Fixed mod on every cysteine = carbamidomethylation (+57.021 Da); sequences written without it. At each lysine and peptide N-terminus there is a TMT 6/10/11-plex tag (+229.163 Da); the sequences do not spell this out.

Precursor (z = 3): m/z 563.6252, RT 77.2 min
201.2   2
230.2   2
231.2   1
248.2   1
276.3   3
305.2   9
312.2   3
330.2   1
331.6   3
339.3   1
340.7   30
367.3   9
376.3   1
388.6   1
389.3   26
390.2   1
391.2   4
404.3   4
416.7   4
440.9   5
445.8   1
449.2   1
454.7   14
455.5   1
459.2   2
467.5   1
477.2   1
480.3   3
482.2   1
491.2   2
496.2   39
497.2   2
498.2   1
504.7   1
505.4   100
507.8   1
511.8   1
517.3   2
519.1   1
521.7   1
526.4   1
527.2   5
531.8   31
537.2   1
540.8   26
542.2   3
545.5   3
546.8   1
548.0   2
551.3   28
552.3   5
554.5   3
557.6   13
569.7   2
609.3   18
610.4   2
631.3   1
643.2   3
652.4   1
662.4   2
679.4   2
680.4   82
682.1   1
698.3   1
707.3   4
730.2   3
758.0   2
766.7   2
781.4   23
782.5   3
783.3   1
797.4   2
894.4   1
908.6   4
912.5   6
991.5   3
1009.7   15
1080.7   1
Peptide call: HIEAPMTEFQTR [99%]
Formula: C71[13C]4H118N19[15N]O22S | Calculated mass: 1687.8555 Da | Precursor mass error: -1.0 ppm | Source protein: Dynein heavy chain 8 (PAPYR_5947, A0ABQ8ULL9) | Residues: 136-147 | Protein's organism: Paratrimastix pyriformis | Observed mass: 1687.854 Da
Identified fragments: 276.3 = y2+, 404.3 = y3+, 551.3 = y4+, 781.4 = y6+, 391.2 = y6++, 912.5 = y7+, 540.8 = y9++, 367.3 = b1+, 480.3 = b2+, 609.3 = b3+, 305.2 = b3++, 389.3 = b5++, 908.6 = b6+, 454.7 = b6++, 531.8 = y9-H2O++, 340.7 = b4++ or y5++, 496.2 = b7-H2O++ or y8-H2O++, 505.4 = y8++ or b7++, 680.4 = y5+ or b4+, 1009.7 = b7+ or y8+, 557.6 = precursor-H2O+++, 552.3 = y4+ M+1, 610.4 = b3+ M+1, 782.5 = y6+ M+1

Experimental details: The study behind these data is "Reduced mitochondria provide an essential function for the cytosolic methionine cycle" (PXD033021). Species sampled: Paratrimastix pyriformis. The study maps the subcellular proteome of the free-living anaerobic flagellate Paratrimastix pyriformis, which has reduced mitochondria, using LOPIT. Differential centrifugation fractions were TMT-labelled, pooled into one multiplex and split into high-pH reversed-phase fractions, to assign proteins to organelles including those of one-carbon folate metabolism. The sample was digested using trypsin. Acquisition: CID on Orbitrap Fusion. Low-resolution MS/MS; allow 0.5 m/z on fragment masses.